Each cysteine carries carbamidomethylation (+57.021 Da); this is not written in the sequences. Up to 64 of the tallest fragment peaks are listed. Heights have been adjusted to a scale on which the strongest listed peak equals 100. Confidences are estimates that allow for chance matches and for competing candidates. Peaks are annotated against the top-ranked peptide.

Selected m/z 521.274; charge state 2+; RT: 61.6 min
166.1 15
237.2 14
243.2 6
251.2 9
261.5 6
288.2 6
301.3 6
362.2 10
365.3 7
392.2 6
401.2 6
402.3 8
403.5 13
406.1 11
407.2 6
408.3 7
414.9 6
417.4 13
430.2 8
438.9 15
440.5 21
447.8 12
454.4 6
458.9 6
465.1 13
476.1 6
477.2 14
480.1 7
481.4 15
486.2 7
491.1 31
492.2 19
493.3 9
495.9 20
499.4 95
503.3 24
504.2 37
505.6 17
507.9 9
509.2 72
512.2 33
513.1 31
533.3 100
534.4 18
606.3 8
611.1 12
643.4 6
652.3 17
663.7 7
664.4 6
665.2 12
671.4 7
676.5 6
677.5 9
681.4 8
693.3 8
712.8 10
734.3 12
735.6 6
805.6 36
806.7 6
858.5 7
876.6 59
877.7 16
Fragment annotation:
533.3	y6
509.2	b4
876.6	b9
805.6	b8
512.2	p-H2O++
534.4	y6 M+1
877.7	b9 M+1
481.4	a4
166.1	y1
237.2	y2
734.3	b7
362.2	b3
677.5	b6
606.3	b5
858.5	b9-H2O
365.3	y4
243.2	b2-H2O
806.7	b8 M+1
Candidate peptides:
  LFTFPAGAAF (0.99)
PTMs: none
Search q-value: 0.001
Protein match: Leucine-binding protein domain-containing protein (ACA1_109120, L8GCL7)
Specificity: one end was not made by the enzyme
Stretches of unproven order: L1-T3

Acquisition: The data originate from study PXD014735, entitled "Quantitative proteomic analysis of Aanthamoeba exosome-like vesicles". Species: Acanthamoeba castellanii. Sample details: strain: ATCC 30010; material: extracellular vesicles from culture supernatant; medium: PYG medium (proteose peptone yeast extract glucose); extract: exosome-like vesicle protein, trypsin digest, desalted. The proteins had been digested by trypsin. Tandem mass spectra were obtained on LTQ Orbitrap by means of CID fragmentation. Expect fragment mass errors of up to 0.5 m/z.